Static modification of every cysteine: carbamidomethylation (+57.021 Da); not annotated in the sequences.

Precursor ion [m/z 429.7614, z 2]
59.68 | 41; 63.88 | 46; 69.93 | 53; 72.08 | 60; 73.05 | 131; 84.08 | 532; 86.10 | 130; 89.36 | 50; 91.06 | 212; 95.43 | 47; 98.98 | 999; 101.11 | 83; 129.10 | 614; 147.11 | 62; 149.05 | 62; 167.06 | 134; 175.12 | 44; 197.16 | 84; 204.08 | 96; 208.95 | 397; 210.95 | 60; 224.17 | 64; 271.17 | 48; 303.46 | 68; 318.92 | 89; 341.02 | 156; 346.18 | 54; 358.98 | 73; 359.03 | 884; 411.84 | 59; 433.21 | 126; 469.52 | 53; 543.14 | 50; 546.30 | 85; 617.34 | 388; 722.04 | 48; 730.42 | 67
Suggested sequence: KLAISGGGR (confidence 0.99)
Modifications: none | Elemental formula: C36H67N13O11 | Error: -0.1 ppm | Explained intensity: 25% | Backbone bonds with an ion: 6 of 8 | Protein match: NAD(FAD) dehydrogenase (BATR1942_12820, A0ABM5M085) | Protein positions: 41-49 | Species: Bacillus atrophaeus
Assignments: 84.08 imm K-NH3, 86.10 imm L/I, 101.11 a1, 175.12 y1, 224.17 b2-H2O, 346.18 y4, 433.21 y5, 546.30 y6, 617.34 y7, 730.42 y8

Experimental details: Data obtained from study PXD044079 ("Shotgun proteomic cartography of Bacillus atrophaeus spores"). The sample was taken from Bacillus atrophaeus ATCC 9372. Sample details: strain: ATCC 9372; material: spores; extract: SDS-PAGE single band, trypsin digest. The protease used was trypsin. Run on Q Exactive HF.